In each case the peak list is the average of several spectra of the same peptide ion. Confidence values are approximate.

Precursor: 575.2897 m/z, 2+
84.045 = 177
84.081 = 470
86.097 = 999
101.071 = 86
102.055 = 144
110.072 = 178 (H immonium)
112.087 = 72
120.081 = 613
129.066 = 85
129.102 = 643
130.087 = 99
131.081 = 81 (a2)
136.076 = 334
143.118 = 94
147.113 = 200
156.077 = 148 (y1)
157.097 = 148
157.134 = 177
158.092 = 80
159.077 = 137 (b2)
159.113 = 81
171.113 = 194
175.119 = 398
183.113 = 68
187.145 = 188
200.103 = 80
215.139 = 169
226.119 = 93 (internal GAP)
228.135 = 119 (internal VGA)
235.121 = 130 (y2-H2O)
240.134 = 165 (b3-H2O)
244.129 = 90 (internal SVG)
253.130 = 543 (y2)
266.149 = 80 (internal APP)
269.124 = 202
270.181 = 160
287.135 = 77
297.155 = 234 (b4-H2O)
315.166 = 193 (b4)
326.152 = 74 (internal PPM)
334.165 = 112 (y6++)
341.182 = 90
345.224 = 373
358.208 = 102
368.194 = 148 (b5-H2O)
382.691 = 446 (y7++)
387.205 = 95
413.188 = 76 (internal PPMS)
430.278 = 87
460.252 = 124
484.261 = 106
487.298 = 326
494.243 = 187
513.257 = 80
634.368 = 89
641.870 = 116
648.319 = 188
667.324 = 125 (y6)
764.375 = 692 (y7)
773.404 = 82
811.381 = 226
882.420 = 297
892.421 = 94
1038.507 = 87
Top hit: ASVGAPPMSVPH, 99%
Modified residues: none
Molecular formula: C50H80N14O15S
Calculated monoisotopic mass: 1148.5648 Da
Residues whose order the peaks leave open: A1-S2, V3-G4, P7-V10

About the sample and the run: The sample comes from Escherichia coli. Fragmentation | HCD.